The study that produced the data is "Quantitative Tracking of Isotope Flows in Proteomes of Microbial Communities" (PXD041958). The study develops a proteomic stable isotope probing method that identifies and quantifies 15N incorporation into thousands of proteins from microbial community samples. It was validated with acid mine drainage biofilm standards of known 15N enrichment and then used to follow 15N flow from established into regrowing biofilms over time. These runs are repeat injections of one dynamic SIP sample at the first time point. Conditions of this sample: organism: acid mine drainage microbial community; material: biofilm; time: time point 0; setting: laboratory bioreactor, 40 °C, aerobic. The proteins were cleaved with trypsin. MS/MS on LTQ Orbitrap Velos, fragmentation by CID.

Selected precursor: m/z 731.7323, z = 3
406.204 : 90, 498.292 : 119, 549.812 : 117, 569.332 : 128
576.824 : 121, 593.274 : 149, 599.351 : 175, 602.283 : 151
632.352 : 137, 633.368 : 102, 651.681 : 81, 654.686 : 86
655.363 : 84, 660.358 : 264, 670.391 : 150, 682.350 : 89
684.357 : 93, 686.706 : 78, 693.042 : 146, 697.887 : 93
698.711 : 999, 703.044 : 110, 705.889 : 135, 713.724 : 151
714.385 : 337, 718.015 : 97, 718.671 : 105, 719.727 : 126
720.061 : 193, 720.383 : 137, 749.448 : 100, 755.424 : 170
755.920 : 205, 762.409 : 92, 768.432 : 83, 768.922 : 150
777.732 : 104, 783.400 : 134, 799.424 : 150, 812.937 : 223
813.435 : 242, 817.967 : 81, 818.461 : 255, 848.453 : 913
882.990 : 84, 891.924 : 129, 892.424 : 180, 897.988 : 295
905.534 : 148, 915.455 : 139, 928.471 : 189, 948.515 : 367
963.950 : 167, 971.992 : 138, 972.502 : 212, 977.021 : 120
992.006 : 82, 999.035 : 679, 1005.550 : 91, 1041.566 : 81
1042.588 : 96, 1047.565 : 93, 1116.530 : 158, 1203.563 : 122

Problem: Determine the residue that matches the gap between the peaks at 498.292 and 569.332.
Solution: The spacing of 71.040 matches alanine (A), whose residue mass is 71.037.

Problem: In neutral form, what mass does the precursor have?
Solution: With 1.00728 as the proton mass, (m/z − 1.00728) × 3 = 2192.175 Da.

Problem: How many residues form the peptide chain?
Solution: It has 21 residues.

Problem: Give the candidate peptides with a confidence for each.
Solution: VPTTVADVNRVLEEAANGPLK
Confidence: 99%

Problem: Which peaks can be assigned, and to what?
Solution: {"498.292": "b5", "569.332": "b6", "576.824": "b11++", "599.351": "y6", "633.368": "b12++", "670.391": "y7", "684.357": "b7", "697.887": "b13++", "698.711": "y20+++", "705.889": "y13++", "755.424": "y14++", "755.920": "y14++ isotope", "762.409": "b14++", "799.424": "y8", "812.937": "y15++", "813.435": "y15++ isotope", "848.453": "y16++", "897.988": "y17++", "928.471": "y9", "948.515": "y18++", "999.035": "y19++", "1041.566": "y10", "1047.565": "y20++"}